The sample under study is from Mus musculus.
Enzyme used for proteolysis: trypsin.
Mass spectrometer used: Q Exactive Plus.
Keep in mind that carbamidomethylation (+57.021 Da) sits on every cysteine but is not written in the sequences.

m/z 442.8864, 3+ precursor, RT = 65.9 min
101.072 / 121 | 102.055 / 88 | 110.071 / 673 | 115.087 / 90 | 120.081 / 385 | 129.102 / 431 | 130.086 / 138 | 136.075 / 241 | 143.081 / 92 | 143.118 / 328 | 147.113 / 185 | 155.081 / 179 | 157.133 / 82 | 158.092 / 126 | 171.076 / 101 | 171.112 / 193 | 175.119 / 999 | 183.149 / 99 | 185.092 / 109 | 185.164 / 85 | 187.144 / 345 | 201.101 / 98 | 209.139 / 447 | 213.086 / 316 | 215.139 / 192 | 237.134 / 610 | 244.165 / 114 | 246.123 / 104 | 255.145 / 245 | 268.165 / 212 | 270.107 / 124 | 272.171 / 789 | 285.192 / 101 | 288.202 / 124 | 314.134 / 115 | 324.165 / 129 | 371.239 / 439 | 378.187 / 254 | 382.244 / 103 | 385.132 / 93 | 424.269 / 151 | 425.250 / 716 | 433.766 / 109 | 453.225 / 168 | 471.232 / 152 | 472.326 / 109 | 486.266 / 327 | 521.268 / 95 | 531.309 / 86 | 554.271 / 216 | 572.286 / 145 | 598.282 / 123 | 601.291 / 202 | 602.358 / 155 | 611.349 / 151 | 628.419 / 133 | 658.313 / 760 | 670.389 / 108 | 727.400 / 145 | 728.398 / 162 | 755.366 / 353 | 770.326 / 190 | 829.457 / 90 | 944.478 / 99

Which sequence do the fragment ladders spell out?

Given a precursor m/z of 442.8864 and a charge of 3+, the neutral mass equals 1325.637 Da.

y ions, from the C-terminus, starting at water plus a proton (19.018):
y1 175.119: +156.101 = R
y2 272.171: +97.052 = P
y3 371.239: +99.068 = V
y4 486.266: +115.027 = D
y5 601.291: +115.025 = D
y6 658.313: +57.022 = G
y7 755.366: +97.053 = P
Last y -> MH+ (whole peptide): 571.28 = a gap that this step does not resolve

b series from the N-terminal end, starting value H+ (1.007):
b2 237.134: +236.127 = a gap (could be H + V, in either order)
b3 324.165: +87.031 = S
b4 471.232: +147.067 = F
b5 572.286: +101.054 = T

These singly charged ions give only part of the sequence: [236.127]SFTPGDDVPR.

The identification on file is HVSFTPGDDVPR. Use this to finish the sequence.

Gap 236.127 -> HV (236.127)
The whole peptide comes to 1325.636 Da, against 1325.637 measured.

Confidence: 99%
Assigned peaks: 110.071 immonium H | 120.081 immonium F | 155.081 int(PG) | 158.092 y1-NH3 | 175.119 y1 | 209.139 a2 | 237.134 b2 | 255.145 y2-NH3 | 270.107 int(PGD) | 272.171 y2 | 324.165 b3 | 371.239 y3 | 378.187 y7^2 | 385.132 int(PGDD) | 453.225 b4-H2O | 471.232 b4 | 486.266 y4 | 554.271 b5-H2O | 572.286 b5 | 601.291 y5 | 658.313 y6 | 755.366 y7